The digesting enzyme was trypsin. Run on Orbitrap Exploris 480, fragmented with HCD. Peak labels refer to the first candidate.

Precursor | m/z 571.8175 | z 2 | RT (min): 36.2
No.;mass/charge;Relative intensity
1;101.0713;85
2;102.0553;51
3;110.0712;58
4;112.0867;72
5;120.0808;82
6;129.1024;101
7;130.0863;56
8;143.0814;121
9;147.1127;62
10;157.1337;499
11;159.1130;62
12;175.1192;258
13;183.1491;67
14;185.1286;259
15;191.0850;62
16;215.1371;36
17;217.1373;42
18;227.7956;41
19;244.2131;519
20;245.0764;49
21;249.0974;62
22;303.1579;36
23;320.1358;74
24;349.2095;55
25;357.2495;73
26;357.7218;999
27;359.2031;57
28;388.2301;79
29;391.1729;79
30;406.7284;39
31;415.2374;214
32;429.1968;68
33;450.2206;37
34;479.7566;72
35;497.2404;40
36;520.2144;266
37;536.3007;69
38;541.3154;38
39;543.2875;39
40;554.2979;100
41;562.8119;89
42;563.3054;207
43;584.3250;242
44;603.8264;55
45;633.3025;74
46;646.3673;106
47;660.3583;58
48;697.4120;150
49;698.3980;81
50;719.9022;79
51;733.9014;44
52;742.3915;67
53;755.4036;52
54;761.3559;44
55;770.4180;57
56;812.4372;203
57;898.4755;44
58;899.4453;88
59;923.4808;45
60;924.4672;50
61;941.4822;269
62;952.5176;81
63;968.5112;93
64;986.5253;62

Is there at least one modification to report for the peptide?
None.

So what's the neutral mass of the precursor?
The value is 1141.620 Da, the product of (m/z − 1.00728) and 2.

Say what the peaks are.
{"175.1192": "y1", "388.2301": "y3", "357.7218": "y6++", "415.2374": "y7++", "479.7566": "y8++", "536.3007": "y9++", "185.1286": "b2", "429.1968": "b4", "755.4036": "b7", "968.5112": "b9", "584.3250": "y5-NH3", "697.4120": "y6-NH3", "349.2095": "y6-NH3++", "812.4372": "y7-NH3", "941.4822": "y8-NH3", "157.1337": "a2", "562.8119": "precursor-H2O++", "563.3054": "precursor-NH3++", "245.0764": "internal ED", "102.0553": "imm E", "112.0867": "imm R-NH3"}

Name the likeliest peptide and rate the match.
ALEDLGRVNR (prob. 0.99)

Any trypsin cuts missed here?
The number of missed sites is 1: after R7.